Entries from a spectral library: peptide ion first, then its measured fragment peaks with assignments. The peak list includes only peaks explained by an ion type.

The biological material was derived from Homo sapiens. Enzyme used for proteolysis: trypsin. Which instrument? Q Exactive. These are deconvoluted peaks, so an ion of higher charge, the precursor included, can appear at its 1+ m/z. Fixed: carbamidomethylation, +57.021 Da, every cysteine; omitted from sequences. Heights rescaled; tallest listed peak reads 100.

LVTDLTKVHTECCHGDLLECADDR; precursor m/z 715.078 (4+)
{201.123, 4} internal VT
{213.160, 22} b2
{217.082, 13} internal TD
{230.150, 3} internal TK
{290.145, 33} y2
{330.164, 4} internal TDL
{405.173, 3} y3
{431.212, 3} internal TDLT
{636.237, 12} y5
{765.279, 24} y6
{878.369, 6} y7
{925.860, 12} y15 2+
{933.923, 3} b16 2+
{991.456, 10} y8
{1043.916, 5} y17 2+
{1044.426, 10} y17 2+ 13C
{1106.485, 5} y9
{1158.501, 4} y19 2+
{1163.494, 18} y10
{1429.153, 15} p 2+
{1987.767, 42} y16
{2429.061, 10} y20
{2645.141, 100} y22
Estimated confidence: almost certain, 99%